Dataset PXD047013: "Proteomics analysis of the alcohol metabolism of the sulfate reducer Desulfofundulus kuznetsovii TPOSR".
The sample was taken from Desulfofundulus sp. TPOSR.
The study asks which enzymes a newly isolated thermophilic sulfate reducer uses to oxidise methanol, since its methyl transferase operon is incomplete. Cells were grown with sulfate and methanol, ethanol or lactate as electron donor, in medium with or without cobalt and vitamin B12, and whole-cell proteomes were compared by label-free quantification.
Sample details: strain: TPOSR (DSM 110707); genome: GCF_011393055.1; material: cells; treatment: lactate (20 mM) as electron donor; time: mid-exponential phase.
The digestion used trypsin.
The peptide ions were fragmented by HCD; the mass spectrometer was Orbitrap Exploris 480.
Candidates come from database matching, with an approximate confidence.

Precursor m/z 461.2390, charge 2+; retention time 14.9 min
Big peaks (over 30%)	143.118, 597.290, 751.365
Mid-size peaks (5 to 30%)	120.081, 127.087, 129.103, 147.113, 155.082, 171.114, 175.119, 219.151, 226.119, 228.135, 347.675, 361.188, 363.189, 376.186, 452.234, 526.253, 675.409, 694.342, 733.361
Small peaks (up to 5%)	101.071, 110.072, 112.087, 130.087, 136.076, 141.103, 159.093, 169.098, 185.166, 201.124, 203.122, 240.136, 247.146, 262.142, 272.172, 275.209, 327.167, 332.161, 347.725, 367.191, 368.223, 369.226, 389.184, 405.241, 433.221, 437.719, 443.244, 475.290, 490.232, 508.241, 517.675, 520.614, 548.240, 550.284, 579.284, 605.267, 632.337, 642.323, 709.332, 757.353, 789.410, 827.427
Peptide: GIGPAYTDK [0.99]
PTMs: none
Calculated monoisotopic mass: 920.4603 Da
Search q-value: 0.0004
Observed mass: 920.463 Da
Order not fixed by the main ion series: G1-I2
Peak labels: 127.09 is GP-CO internal; 129.10 is y1-H2O; 130.09 is y1-NH3; 136.08 is Imm-Y; 141.10 is PA-CO internal; 143.12 is a2; 147.11 is y1; 155.08 is GP internal; 169.10 is PA internal; 171.11 is b2; 226.12 is GPA internal; 228.14 is b3; 262.14 is y2; 332.16 is PAY internal; 347.68 is y6++; 363.19 is y3; 376.19 is y7++; 389.18 is GPAY internal; 452.23 is precursor-H2O++; 508.24 is y4-H2O; 526.25 is y4; 548.24 is PAYTD internal; 579.28 is y5-H2O; 597.29 is y5; 642.32 is b7-H2O; 694.34 is y6; 733.36 is y7-H2O; 751.37 is y7; 757.35 is b8-H2O